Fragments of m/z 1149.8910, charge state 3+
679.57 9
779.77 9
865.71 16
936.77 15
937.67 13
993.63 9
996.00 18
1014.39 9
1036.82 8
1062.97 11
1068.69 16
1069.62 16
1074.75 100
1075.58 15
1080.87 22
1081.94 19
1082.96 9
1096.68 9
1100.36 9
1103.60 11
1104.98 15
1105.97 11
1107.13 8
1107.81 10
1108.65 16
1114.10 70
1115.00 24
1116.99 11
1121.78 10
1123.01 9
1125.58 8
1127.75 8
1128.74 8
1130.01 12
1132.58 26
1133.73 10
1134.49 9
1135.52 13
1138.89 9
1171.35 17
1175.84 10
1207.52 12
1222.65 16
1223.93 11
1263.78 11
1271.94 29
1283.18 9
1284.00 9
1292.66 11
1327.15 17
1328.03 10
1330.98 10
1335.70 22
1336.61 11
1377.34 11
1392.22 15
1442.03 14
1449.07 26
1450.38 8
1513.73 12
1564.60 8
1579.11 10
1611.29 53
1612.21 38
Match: NLPVELLQEADPTRPIDESSYSQSVEDIM[+15.9949]R, probability 90%
Modifications: oxidation on M29
Monoisotopic mass: 3446.6511 Da
Intensity explained: 14%
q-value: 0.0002
Residues the ladder does not order: N1-L7, Q8-E9, D11-R14, P15-S19, S20-Y21, S24-V25, E26-R30
Fragment annotation:
679.57 → y5
779.77 → b7
865.71 → y7
936.77 → y16^2
993.63 → y8
1036.82 → b9
1080.87 → y9
1081.94 → y9 M+1
1107.81 → b10
1171.35 → y20^2
1330.98 → y11

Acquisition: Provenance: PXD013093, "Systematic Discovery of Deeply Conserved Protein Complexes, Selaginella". Organism: Selaginella moellendorffii. The sample: run type: fraction series; material: green tissue; extract: native protein extract, size exclusion chromatography; fraction: SEC fraction 12. Digestion was done with trypsin. Instrument for these spectra: Orbitrap Fusion Lumos. MS2 resolution: low (0.5 m/z tolerance).